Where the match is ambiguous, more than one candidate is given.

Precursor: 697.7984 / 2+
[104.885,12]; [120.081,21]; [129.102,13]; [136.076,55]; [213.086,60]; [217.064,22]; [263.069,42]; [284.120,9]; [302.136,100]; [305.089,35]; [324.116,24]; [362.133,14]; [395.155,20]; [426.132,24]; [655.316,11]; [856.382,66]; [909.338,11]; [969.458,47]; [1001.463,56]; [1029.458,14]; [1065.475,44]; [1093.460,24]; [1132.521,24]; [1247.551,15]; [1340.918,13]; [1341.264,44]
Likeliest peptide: M[Oxidation]DYLSNFLAPDA and a sodium ion in place of a proton (+21.982 Da), position not fixed by the fragments
Confidence: high, 90%
Protein match: DUF1993 domain-containing protein (SMACR_03562, A0A8S9A592)
Measured neutral mass: 1393.582 Da
Marked peaks:
120.081  imm F
136.076  imm Y
263.069  b2
324.116  y3
362.133  b3-CH4SO
395.155  y4
426.132  b3
856.382  y8
969.458  y9
1132.521  y10
1247.551  y11

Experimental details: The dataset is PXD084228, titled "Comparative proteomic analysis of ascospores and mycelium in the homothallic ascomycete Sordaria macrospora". Species of origin: Sordaria macrospora. Sample details: genotype: wild type; medium: SWG medium. Protease for the digest: trypsin. These are HCD spectra acquired on Q Exactive HF.